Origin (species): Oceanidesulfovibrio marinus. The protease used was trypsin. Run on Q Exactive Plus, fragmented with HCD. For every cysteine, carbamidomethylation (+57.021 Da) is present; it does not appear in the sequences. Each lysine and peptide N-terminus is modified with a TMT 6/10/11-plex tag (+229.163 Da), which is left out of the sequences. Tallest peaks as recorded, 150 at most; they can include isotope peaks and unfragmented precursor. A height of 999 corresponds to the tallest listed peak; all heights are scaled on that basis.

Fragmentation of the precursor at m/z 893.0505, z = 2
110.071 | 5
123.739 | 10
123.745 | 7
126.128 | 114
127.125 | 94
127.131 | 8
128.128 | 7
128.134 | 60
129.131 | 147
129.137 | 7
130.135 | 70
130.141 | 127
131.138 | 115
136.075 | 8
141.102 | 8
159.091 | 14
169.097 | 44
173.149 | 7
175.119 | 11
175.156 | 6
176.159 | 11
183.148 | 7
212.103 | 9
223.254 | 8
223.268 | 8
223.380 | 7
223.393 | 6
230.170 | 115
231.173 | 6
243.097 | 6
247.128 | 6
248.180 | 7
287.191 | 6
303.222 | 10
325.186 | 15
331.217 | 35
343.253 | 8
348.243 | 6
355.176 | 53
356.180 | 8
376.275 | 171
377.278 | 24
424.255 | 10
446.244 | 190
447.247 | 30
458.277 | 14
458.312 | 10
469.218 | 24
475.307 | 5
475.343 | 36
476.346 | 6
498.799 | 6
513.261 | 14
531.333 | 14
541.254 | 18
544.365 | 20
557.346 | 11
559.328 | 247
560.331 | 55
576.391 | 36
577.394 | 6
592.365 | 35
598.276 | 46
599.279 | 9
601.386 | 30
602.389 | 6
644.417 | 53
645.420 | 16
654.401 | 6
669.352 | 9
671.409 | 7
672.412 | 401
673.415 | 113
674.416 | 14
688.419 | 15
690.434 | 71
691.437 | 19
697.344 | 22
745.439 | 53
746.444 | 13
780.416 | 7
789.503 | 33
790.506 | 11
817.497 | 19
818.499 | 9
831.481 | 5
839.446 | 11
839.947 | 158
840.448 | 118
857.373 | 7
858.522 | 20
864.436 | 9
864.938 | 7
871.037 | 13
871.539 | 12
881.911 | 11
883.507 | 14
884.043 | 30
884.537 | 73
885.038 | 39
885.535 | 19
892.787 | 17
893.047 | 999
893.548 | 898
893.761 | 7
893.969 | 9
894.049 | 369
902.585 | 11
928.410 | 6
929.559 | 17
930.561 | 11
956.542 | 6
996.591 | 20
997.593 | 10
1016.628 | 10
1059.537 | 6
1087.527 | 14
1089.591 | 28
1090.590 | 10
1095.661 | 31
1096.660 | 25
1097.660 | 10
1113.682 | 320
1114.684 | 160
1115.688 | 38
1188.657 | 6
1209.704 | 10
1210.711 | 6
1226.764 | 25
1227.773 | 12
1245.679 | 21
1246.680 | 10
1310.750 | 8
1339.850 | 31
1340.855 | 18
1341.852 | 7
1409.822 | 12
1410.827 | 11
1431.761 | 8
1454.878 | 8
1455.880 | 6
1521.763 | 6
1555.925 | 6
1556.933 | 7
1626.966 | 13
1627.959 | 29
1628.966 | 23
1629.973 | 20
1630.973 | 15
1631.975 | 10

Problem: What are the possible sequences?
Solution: TDLIPNLVNTVK
How sure: 99%
Alternatives: none found

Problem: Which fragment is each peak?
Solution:
126.128 → reporter
127.125 → reporter
127.131 → reporter
128.128 → reporter
128.134 → reporter
129.131 → reporter
129.137 → reporter
130.135 → reporter
130.141 → reporter
131.138 → reporter
212.103 → internal PN
230.170 → cleaved tag
231.173 → cleaved tag M+1
303.222 → a1+
325.186 → internal IPN
331.217 → b1+
376.275 → y1+
377.278 → y1+ M+1
424.255 → internal PNLV
446.244 → b2+
447.247 → b2+ M+1
458.312 → y2-NH3+
475.343 → y2+
476.346 → y2+ M+1
531.333 → a3+
557.346 → y8++
559.328 → b3+
560.331 → b3+ M+1
576.391 → y3+
577.394 → y3+ M+1
644.417 → a4+
645.420 → a4+ M+1
654.401 → b4-H2O+
672.412 → b4+
673.415 → b4+ M+1
674.416 → b4+ M+2
690.434 → y4+
691.437 → y4+ M+1
789.503 → y5+
790.506 → y5+ M+1
883.507 → b6+
884.043 → precursor-H2O++
884.537 → precursor-NH3++
885.038 → precursor-NH3++ M+1
885.535 → precursor-NH3++ M+2
893.047 → precursor++
893.548 → precursor++ M+1
894.049 → precursor++ M+2
902.585 → y6+
996.591 → b7+
997.593 → b7+ M+1
1016.628 → y7+
1095.661 → b8+
1096.660 → b8+ M+1
1097.660 → b8+ M+2
1113.682 → y8+
1114.684 → y8+ M+1
1115.688 → y8+ M+2
1209.704 → b9+
1210.711 → b9+ M+1
1226.764 → y9+
1227.773 → y9+ M+1
1310.750 → b10+
1339.850 → y10+
1340.855 → y10+ M+1
1341.852 → y10+ M+2
1409.822 → b11+
1410.827 → b11+ M+1
1454.878 → y11+
1455.880 → y11+ M+1

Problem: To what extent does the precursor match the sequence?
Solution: Computed m/z 893.0479, giving +2.9 ppm error.

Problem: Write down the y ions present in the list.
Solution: y1, y2, y3, y4, y5, y6, y7, y8, y9, y10 and y11.

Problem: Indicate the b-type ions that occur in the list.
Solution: b1, b2, b3, b4, b6, b7, b8, b9, b10 and b11.

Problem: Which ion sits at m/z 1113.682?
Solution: You are looking at y8+ at m/z 1113.682, which corresponds to the last 8 residues (PNLVNTVK), charge 1+.